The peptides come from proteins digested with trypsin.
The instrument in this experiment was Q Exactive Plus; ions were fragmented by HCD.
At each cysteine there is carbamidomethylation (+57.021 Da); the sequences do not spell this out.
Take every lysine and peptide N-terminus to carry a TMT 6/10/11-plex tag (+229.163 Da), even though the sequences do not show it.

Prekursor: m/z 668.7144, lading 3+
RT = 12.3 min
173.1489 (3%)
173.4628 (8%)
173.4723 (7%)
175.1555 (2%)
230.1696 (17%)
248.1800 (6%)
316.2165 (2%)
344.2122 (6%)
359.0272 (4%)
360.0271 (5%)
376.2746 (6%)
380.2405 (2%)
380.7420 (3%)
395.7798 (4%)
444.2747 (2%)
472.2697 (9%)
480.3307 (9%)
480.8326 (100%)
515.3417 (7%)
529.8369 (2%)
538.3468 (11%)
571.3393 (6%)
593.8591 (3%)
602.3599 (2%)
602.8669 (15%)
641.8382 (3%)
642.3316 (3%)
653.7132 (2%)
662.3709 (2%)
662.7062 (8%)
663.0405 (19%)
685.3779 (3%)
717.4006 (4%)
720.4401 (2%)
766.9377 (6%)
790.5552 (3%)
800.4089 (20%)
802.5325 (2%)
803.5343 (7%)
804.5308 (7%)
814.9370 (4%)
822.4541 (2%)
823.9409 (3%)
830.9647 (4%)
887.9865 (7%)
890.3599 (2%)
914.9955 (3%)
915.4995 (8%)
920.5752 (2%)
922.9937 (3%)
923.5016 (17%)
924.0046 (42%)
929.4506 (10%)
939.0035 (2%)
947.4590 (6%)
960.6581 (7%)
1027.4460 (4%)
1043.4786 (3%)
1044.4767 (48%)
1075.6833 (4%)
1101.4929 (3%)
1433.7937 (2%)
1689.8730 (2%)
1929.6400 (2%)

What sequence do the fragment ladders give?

Charge 3+ and m/z 668.7144 put the neutral mass of the precursor at 2003.121 Da.

Reading the y ions from the C-terminus, with water plus a proton (19.018) as the start:
y1 376.2746: +357.2568 = K(+229.16)
y3 790.5552: +414.2806 = a gap that could be G + K(+229.16)
y5 960.6581: +170.1029 = a gap that could be A + V, or G + L/I
y6 1075.6833: +115.0252 = D
y(n) 1433.7937: +358.1104 = a stretch of undetermined residues
Mass difference, last y ion to MH+: 570.33 = a stretch of undetermined residues

The b ladder begins at 1.007 (a proton) and is read from the N-terminus:
b1 344.2122: +343.2049 = N with the terminal +229.16
b2 472.2697: +128.0575 = Q
b3 571.3393: +99.0696 = V
b4 685.3779: +114.0386 = N
b5 800.4089: +115.0310 = D
b6 929.4506: +129.0417 = E
b7 1044.4767: +115.0261 = D
b8 1101.4929: +57.0162 = G

Between the cleavages of b 1101.4929 and y 790.5552, by the precursor mass: 113.09 = L/I

These steps get as far as NQVNDEDGL[414.2806]K, leaving the gaps open. Any L could be I.

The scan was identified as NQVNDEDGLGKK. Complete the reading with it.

414.2806 = GK[+229.1629] (calculated 414.279)
Total: 2003.126 Da calculated, 2003.121 Da from the precursor.

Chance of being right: 99%
Fragment assignments: {"230.1696": "tag ion", "316.2165": "a1", "344.2122": "b1", "376.2746": "y1", "395.7798": "y3^2", "444.2747": "a2", "472.2697": "b2", "480.8326": "y5^2", "529.8369": "y6-NH3^2", "538.3468": "y6^2", "571.3393": "b3", "593.8591": "y7-H2O^2", "602.8669": "y7^2", "662.7062": "parent-H2O^3", "663.0405": "parent-NH3^3", "685.3779": "b4", "717.4006": "y9^2", "766.9377": "y10^2", "790.5552": "y3", "800.4089": "b5", "814.9370": "b11^2", "822.4541": "y11-NH3^2", "830.9647": "y11^2", "929.4506": "b6", "960.6581": "y5", "1027.4460": "b7-NH3", "1044.4767": "b7", "1075.6833": "y6", "1101.4929": "b8", "1433.7937": "y9"}